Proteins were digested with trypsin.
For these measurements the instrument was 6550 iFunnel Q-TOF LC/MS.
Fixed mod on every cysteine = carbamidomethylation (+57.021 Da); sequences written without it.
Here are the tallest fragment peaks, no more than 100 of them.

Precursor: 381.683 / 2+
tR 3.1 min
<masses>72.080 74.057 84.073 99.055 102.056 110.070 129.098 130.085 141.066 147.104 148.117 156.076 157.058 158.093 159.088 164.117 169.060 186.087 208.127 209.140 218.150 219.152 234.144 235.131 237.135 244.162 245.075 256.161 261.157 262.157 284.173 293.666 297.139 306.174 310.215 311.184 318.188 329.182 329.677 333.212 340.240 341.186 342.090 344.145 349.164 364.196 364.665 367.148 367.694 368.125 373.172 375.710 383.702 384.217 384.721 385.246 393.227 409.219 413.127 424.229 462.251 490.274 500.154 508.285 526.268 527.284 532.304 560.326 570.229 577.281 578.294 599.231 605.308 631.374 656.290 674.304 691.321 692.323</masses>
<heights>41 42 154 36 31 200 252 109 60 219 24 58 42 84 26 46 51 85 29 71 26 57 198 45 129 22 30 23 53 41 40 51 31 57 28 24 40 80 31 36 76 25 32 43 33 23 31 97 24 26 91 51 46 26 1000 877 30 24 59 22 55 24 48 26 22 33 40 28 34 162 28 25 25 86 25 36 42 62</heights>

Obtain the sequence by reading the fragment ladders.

The precursor is at m/z 381.683, its charge is 2+, and its neutral mass is 761.351 Da.

y ladder, read from the C-terminal end, beginning with water plus a proton (19.018):
y2 234.144: +215.126 = possibly K + S (order not shown)
y3 333.212: +99.068 = V
y4 462.251: +129.039 = E
y5 577.281: +115.030 = D
y6 691.321: +114.040 = N
From: last y ion; to: whole peptide (MH+); difference: 71.04 = A

The steps fix ANDEV{215.126}, where a mass stands for residues that they leave open.

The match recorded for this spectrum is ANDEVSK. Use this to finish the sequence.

215.126: SK, 215.127 by calculation
Calculated mass 761.356 Da; observed 761.351 Da.

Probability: 0.99
Ion assignments: {"Imm-V": 72.080, "Imm-E": 102.056, "y1-NH3": 130.085, "a2": 158.093, "b2-NH3": 169.060, "b2": 186.087, "y2": 234.144, "y3": 333.212, "prec-NH3^2+": 373.172, "b4-NH3": 413.127, "y4": 462.251, "y5": 577.281, "b6-NH3": 599.231, "y6-NH3": 674.304, "y6": 691.321}